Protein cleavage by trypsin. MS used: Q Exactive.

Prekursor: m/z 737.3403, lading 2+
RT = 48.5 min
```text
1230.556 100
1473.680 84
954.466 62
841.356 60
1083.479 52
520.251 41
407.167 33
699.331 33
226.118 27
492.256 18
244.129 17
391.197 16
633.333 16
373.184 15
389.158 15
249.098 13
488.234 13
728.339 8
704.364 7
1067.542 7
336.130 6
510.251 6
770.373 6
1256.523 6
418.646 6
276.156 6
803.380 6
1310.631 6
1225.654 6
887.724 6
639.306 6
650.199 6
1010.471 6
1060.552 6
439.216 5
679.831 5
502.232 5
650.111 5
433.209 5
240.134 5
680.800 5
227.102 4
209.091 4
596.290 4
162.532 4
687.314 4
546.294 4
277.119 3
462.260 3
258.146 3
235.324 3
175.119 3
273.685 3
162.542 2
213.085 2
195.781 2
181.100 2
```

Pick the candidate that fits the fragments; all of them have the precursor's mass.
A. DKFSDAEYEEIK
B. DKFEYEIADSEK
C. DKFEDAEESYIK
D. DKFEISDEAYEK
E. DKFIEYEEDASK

D
Matched b and y ions by option: 5 for A, 6 for B, 5 for C, 11 for D and 7 for E.

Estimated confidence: almost certain
Assigned peaks:
ion	m/z
b2-H2O+	226.118
b2-NH3+	227.102
b2+	244.129
y2-H2O+	258.146
y2+	276.156
int(FE)	277.119
b3-H2O+	373.184
b3+	391.197
y3+	439.216
b4-H2O+	502.232
y4+	510.251
b5+	633.333
y5+	639.306
y11++	679.831
precursor-H2O++	728.339
y7+	841.356
y9+	1083.479
y10+	1230.556
precursor+	1473.680